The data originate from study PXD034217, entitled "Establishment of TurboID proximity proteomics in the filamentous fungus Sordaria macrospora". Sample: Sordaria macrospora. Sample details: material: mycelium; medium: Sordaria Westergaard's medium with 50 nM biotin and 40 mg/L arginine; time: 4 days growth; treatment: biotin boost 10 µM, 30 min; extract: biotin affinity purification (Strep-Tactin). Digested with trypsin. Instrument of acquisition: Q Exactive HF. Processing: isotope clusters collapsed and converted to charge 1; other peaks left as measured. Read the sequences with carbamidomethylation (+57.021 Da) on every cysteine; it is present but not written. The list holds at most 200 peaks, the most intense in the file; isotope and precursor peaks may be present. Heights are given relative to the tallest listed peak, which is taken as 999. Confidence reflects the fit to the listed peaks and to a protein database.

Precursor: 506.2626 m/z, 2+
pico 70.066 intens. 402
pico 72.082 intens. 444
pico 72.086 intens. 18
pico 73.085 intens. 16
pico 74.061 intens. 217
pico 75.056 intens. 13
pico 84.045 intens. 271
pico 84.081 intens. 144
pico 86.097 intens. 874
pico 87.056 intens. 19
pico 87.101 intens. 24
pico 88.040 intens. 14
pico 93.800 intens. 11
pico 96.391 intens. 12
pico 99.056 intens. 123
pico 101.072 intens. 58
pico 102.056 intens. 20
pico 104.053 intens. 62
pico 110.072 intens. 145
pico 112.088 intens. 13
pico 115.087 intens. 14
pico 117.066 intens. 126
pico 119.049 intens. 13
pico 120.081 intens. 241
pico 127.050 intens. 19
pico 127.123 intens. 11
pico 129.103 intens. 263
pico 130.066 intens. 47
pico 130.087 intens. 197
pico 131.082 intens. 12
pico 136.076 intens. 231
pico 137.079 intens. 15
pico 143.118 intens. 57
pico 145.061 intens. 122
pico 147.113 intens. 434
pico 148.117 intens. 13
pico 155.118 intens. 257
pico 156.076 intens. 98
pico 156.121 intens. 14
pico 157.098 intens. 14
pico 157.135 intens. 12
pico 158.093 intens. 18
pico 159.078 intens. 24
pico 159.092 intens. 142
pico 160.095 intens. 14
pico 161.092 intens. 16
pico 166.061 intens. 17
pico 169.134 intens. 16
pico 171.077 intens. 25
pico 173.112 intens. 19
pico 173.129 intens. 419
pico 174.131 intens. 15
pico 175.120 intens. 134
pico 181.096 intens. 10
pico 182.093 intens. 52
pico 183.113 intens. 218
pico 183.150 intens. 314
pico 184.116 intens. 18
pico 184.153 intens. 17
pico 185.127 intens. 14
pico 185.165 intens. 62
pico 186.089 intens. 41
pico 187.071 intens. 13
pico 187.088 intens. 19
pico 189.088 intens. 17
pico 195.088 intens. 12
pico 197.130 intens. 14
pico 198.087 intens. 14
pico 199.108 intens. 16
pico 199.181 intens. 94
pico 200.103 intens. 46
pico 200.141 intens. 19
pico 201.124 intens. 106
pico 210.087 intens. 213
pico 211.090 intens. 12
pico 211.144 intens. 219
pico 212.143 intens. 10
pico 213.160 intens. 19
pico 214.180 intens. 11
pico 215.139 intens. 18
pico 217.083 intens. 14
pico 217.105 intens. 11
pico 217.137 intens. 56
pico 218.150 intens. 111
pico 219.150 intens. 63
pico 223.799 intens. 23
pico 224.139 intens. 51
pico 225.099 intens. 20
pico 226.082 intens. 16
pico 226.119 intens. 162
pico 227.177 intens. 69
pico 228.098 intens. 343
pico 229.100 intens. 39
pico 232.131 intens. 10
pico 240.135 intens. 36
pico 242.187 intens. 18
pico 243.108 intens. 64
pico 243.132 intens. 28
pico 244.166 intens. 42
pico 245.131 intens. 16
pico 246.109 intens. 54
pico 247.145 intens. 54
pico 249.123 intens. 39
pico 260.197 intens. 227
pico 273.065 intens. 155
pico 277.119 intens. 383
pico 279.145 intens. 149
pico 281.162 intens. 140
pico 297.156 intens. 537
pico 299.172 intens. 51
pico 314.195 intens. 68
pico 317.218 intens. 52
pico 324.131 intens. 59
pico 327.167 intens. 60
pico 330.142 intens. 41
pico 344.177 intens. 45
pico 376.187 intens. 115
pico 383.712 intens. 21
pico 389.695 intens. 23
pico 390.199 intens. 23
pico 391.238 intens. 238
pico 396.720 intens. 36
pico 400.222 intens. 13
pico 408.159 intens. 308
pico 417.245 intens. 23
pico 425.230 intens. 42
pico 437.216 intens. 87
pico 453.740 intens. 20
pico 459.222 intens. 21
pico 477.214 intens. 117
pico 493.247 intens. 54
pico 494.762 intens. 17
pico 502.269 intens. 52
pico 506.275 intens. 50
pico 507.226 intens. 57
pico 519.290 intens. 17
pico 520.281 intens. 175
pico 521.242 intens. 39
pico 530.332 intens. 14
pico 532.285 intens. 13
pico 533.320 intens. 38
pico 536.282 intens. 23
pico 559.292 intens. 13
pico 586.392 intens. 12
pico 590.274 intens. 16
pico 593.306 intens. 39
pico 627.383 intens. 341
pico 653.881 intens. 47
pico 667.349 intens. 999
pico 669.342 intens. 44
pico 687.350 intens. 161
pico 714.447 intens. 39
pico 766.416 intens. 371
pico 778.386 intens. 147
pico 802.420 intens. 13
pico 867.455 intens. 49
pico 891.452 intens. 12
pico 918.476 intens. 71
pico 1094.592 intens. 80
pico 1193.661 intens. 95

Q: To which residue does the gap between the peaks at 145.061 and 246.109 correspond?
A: They sit 101.048 apart, and that matches threonine (T) (residue mass 101.048).

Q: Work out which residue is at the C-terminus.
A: It is lysine (K).

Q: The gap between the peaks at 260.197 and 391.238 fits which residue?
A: The gap amounts to 131.041; the matching residue is methionine (M) at residue mass 131.040.

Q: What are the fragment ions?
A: 147.113 is y1 | 260.197 is y2 | 391.238 is y3 | 520.281 is y4 | 667.349 is y5 | 766.416 is y6 | 383.712 is y6²⁺ | 145.061 is b2 | 246.109 is b3 | 129.103 is y1-H2O | 130.087 is y1-NH3 | 242.187 is y2-H2O | 502.269 is y4-H2O | 425.230 is y7-H2O²⁺ | 127.050 is b2-H2O | 228.098 is b3-H2O | 327.167 is b4-H2O | 117.066 is a2 | 376.187 is internal-VFE | 408.159 is internal-FEM | 507.226 is internal-VFEM | 521.242 is internal-FEMI | 72.082 is imm V | 74.061 is imm T | 84.045 is imm E-H2O | 84.081 is imm K-NH3 | 86.097 is imm L/I | 102.056 is imm E | 104.053 is imm M | 120.081 is imm F | 73.085 is imm V M+1 | 87.101 is imm L/I M+1 | 148.117 is y1 M+1 | 229.100 is b3-H2O M+1

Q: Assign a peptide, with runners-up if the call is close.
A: GSTVFEMIK (secure, 99%)

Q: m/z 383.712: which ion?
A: Identity of m/z 383.712: y6²⁺ - the last 6 residues (VFEMIK), charge 2+.

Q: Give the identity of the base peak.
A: The ion y5 gives the peak at m/z 667.349; it corresponds to the last 5 residues (FEMIK), charge 1+.